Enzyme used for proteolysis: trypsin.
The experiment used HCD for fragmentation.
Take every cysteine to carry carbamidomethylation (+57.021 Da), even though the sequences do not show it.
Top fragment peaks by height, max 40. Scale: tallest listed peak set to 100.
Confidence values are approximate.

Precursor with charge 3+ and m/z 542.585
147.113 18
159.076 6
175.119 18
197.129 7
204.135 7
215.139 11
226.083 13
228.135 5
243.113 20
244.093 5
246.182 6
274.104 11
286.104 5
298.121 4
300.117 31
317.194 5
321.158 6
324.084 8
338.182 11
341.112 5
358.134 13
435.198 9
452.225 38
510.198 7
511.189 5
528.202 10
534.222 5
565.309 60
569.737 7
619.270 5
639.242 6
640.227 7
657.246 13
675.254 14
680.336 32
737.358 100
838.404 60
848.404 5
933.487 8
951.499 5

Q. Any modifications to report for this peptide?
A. Modifications to report: none.

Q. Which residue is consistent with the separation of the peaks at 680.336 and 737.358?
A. The distance between the peaks is 57.022, which fits the residue mass of glycine (G), 57.021.

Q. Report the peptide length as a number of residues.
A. Length: 14 residues.

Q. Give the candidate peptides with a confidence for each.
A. NQDSTELTGDINYR
Match probability: 0.99
Not ruled out: none in contention

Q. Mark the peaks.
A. y6 737.358 | y4 565.309 | y7 838.404 | y3 452.225 | y5 680.336 | y1 175.119 | b6 675.254 | b3 358.134 | b2-NH3 226.083 | b6-H2O 657.246 | int. LT 215.139 | int. TGD 274.104 | y2 338.182 | b5-H2O 528.202 | y3-NH3 435.198 | y8-H2O 933.487 | int. LT-H2O 197.129 | int. TG 159.076 | y2-NH3 321.158 | b3-NH3 341.112 | int. QD 244.093 | int. IN 228.135